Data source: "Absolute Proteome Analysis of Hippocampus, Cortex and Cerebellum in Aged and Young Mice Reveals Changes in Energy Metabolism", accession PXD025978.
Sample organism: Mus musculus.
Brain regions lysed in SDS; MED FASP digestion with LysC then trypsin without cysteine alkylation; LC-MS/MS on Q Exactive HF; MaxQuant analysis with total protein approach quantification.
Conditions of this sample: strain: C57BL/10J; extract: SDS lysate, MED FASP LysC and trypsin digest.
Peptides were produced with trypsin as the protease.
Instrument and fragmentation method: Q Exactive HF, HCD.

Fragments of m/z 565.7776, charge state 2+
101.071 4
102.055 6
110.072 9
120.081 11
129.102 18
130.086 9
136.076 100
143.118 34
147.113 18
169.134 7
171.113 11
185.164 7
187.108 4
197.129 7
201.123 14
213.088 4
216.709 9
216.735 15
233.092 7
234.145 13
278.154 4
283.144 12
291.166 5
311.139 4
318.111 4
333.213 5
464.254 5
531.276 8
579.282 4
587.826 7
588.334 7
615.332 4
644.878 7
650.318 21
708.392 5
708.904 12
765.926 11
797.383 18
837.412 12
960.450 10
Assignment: GIYFADMVSK
Probability correct: 0.90
Modified residues: none
Formula: C52H79N11O15S
Observed mass: 1129.541 Da
Order not shown by the fragments: G1-I2
Peak labels: 120.081 (imm(F)) | 129.102 (y1-H2O) | 130.086 (y1-NH3) | 136.076 (imm(Y)) | 143.118 (a2) | 147.113 (y1) | 171.113 (b2) | 187.108 (VS internal) | 234.145 (y2) | 283.144 (YF-CO internal) | 311.139 (YF internal) | 318.111 (ADM internal) | 333.213 (y3) | 464.254 (y4) | 579.282 (y5) | 650.318 (y6) | 797.383 (y7) | 960.450 (y8)